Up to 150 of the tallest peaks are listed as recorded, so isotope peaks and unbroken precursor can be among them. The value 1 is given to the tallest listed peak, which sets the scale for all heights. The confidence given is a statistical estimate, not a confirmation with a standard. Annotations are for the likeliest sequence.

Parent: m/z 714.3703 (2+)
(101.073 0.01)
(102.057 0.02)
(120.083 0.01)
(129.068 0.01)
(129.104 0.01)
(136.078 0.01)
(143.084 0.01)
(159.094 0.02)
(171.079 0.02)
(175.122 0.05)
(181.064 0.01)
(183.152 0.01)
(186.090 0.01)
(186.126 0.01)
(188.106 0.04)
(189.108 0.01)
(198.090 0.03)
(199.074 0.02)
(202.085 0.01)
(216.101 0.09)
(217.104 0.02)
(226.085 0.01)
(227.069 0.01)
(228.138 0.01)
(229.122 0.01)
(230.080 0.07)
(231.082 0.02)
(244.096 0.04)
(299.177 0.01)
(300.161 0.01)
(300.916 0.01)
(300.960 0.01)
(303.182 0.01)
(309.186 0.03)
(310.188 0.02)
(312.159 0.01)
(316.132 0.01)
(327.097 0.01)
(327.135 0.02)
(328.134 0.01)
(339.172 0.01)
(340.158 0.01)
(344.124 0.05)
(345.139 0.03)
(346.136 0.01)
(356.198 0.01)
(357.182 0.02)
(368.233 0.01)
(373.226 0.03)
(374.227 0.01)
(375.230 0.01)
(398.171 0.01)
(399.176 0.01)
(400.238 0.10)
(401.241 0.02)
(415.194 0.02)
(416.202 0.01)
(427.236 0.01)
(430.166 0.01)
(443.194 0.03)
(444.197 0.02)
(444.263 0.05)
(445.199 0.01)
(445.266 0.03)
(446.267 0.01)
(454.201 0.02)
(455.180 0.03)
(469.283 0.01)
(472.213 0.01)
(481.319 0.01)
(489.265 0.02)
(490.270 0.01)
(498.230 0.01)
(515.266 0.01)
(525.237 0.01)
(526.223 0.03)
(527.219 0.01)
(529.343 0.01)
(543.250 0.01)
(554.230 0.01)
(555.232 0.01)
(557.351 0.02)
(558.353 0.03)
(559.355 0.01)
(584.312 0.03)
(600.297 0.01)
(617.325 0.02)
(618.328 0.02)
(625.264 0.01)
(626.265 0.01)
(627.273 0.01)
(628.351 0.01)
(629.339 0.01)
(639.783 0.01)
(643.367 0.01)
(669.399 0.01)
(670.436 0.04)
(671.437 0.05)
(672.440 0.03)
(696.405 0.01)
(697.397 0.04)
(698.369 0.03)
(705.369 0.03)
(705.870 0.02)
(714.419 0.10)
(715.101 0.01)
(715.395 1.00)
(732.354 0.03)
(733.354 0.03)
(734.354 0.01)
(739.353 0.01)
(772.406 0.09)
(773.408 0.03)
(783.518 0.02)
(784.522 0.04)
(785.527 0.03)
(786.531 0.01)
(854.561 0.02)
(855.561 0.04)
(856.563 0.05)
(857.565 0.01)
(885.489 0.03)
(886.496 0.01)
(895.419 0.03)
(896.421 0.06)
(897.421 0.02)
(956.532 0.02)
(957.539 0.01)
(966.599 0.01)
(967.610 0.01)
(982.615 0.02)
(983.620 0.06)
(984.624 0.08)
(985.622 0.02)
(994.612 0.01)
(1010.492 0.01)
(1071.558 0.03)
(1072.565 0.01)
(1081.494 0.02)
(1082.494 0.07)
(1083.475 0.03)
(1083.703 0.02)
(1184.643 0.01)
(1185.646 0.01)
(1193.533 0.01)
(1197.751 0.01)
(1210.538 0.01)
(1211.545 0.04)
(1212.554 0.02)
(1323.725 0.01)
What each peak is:
a1: 101.073
y1: 175.122
a2: 216.101
a2 isotope: 217.104
b2-H2O: 226.085
b2-NH3: 227.069
b2: 244.096
internal IDA: 300.161
y2: 303.182
b3-H2O: 339.172
b3-NH3: 340.158
b3: 357.182
y3: 400.238
y3 isotope: 401.241
b4-H2O: 454.201
b4-NH3: 455.180
b4: 472.213
y4: 515.266
b5-H2O: 525.237
b5-NH3: 526.223
b5: 543.250
y11-NH3++: 584.312
y5: 628.351
precursor-H2O++: 705.369
precursor-H2O++ isotope: 705.870
y7: 772.406
y7 isotope: 773.408
y8: 885.489
y8 isotope: 886.496
y9: 956.532
y9 isotope: 957.539
b10-H2O: 1010.492
y10: 1071.558
y10 isotope: 1072.565
y11: 1184.643
y11 isotope: 1185.646
First choice: QDIDALGSLDPQR, probability 0.99
Bonds covered: 10 of 12 | Taxon: Brochothrix thermosphacta | Neutral mass: 1426.726 Da
Likely interfering peptide: NDNVQAIIIAPTR (2+, m/z 712.91): b2 230.080, b3 344.124, y3 373.226, b4 443.194, y4 444.263, y5 557.351, y6 670.436, y7 783.518, y8 854.561, y9 982.615

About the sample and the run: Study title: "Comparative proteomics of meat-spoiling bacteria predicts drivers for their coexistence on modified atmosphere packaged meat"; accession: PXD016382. Conditions of this sample: material: bacterial cells; medium: meat simulation medium; time: exponential growth phase. Peptides were generated by digestion with trypsin. Spectra from Q Exactive HF-X, fragmentation method HCD.